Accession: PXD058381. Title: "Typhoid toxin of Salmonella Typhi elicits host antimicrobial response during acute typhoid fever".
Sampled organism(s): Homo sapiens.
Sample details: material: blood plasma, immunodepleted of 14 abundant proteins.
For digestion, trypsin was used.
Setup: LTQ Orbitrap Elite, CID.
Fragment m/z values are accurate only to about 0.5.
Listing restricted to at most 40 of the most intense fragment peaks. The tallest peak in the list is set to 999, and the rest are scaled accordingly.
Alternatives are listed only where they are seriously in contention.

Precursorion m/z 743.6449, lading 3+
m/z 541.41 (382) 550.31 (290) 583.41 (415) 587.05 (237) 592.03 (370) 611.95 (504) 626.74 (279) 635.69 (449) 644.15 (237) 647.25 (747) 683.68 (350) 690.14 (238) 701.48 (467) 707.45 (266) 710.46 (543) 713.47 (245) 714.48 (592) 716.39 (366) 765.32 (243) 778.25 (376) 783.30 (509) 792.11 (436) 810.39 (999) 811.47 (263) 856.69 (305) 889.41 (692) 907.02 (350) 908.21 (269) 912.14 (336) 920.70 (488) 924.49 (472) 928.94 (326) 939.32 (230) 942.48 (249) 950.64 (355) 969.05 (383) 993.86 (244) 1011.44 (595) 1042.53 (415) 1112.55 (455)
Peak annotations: 647.25 (y5); 810.39 (y6); 924.49 (y7); 1011.44 (y8); 1112.55 (y9); 993.86 (y16²⁺); 710.46 (b12²⁺); 792.11 (b13²⁺); 856.69 (b14²⁺); 920.70 (b15²⁺); 550.31 (b9-H2O²⁺); 811.47 (y6+i)
Likeliest peptide: QDGHLW[Dioxidation]C[Carbamidomethyl]STTSNYEQDQK
How sure: 0.75